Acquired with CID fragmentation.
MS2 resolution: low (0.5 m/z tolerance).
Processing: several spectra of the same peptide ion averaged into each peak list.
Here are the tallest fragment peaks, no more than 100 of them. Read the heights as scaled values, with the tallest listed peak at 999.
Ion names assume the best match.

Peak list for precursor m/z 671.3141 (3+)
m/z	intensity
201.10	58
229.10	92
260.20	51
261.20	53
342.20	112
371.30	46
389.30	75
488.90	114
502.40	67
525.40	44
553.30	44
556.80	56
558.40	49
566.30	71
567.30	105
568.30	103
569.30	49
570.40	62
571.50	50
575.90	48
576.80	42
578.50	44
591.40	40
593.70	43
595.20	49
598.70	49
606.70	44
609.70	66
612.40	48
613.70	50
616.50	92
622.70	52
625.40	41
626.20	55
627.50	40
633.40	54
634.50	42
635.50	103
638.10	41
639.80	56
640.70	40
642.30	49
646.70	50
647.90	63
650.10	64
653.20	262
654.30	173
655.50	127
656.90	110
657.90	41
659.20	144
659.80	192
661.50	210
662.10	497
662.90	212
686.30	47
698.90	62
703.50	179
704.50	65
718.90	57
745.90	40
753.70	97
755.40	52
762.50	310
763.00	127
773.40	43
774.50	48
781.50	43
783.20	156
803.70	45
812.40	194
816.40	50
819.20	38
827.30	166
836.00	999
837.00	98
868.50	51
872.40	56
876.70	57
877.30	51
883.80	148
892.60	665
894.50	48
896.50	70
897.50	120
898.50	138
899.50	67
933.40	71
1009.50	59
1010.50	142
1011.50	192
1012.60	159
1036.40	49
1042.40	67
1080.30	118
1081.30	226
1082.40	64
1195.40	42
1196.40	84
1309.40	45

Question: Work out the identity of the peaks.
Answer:
- a2, 201.10
- b2, 229.10
- y2, 261.20
- b3, 342.20
- y3, 389.30
- y8++, 488.90
- y4, 502.40
- y9++, 553.30
- y5, 616.50
- y11++, 661.50
- y6, 703.50
- y6 M+1, 704.50
- y12++, 718.90
- y13++, 762.50
- b14++, 812.40
- y7, 816.40
- y14++, 836.00
- y15++, 892.60
- b9, 1036.40
- b10, 1196.40

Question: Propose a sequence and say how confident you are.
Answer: DLLFSDDTEC(cam)LSNLQNK, 99%

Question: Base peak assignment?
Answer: Assignment for m/z 836.00: y14++, i.e. the last 14 residues (FSDDTECLSNLQNK), charge 2+.

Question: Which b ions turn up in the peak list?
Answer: b2, b3, b9, b10 and b14.

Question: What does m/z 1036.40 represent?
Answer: At m/z 1036.40: b9, corresponding to the first 9 residues (DLLFSDDTE), charge 1+.